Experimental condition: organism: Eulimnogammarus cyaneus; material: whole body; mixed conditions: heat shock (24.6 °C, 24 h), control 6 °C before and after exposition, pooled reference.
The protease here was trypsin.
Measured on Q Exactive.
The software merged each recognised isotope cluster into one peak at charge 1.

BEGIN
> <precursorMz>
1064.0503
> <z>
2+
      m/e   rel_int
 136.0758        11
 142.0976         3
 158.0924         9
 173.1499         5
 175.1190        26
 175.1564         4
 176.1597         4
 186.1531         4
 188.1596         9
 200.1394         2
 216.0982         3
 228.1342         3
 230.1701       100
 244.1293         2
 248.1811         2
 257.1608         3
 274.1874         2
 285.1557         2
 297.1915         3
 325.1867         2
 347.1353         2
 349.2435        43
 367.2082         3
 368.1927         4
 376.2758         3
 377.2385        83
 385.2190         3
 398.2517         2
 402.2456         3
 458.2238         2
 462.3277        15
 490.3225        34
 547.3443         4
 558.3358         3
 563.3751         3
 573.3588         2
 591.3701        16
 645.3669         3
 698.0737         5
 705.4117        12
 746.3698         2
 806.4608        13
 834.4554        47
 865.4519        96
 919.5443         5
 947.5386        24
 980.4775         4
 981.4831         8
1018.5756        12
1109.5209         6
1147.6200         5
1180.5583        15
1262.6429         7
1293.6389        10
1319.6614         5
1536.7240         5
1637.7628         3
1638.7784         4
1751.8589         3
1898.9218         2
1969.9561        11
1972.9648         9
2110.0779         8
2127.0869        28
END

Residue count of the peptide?
17 amino acid residues.

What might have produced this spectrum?
  (tmt)-FLTNELAEDGYSGVQVR: 99%

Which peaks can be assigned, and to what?
136.08: imm Y
158.09: y1-NH3
175.12: y1
200.14: internal VQ-CO
216.10: internal TN
228.13: internal VQ
230.17: intact tag
244.13: internal SGV
257.16: y2-NH3
274.19: y2
285.16: internal GVQ
349.24: a1
377.24: b1
385.22: y3-NH3
402.25: y3
458.22: internal LTNE
462.33: a2
490.32: b2
558.34: y5
563.38: a3
573.36: b3-H2O
591.37: b3
645.37: y6
705.41: b4
806.46: a5
834.46: b5
865.45: y8
919.54: a6
947.54: b6
980.48: y9
1018.58: b7
1109.52: y10
1147.62: b8
1180.56: y11
1262.64: b9
1293.64: y12
1319.66: b10
1536.72: y14
1637.76: y15
1638.78: y15 13C
2127.09: precursor

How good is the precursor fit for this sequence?
The calculated m/z equals 1064.0496; accordingly, the error equals +0.6 ppm.

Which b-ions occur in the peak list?
b1, b2, b3, b4, b5, b6, b7, b8, b9 and b10.

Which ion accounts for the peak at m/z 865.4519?
m/z 865.4519: y8, the last 8 residues (GYSGVQVR), charge 1+.

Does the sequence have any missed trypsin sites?
There are none.